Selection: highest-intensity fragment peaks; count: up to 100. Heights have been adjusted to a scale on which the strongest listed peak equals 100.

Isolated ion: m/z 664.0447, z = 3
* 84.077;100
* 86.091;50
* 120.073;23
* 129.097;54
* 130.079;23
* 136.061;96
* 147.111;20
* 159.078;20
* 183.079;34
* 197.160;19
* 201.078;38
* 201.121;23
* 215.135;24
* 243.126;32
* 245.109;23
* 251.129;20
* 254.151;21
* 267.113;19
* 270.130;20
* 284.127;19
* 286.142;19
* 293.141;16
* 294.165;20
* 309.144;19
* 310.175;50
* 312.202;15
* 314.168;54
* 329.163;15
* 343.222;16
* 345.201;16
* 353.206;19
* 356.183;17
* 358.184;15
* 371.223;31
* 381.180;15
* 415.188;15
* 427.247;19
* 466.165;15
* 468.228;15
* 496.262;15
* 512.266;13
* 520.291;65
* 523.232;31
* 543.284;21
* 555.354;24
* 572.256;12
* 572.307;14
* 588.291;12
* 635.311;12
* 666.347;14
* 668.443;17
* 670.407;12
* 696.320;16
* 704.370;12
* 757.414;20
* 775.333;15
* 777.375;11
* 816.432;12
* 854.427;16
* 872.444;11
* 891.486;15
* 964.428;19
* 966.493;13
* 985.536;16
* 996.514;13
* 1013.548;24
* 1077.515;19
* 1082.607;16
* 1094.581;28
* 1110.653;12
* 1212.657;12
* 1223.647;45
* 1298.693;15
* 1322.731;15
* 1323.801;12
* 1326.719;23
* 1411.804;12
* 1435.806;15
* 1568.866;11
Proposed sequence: KLEALLVEGERIESIYK
Confidence in the match: good, 90%
Could also be: none in contention
Mods: none
Mass error: -1.2 ppm
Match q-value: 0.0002
From protein: Uncharacterized protein YozO (yozO, O31847)
Position in protein: 14-30
Species: Bacillus subtilis
Precursor neutral mass: 1989.112 Da
Stretches of unproven order: K1-E3, A4-L5, G9-E10, R11-I15
Ions assigned:
147.111 y1+
310.175 y2+
371.223 b3+
555.354 b5+
668.443 b6+
891.486 y7-NH3+
1082.607 b10+
1094.581 y9+
1223.647 y10+
1435.806 y12+

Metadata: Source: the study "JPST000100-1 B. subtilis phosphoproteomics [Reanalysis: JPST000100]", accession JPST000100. This sample is of Bacillus subtilis origin. Digestion protease: trypsin. Mass spectrometer: TripleTOF 5600.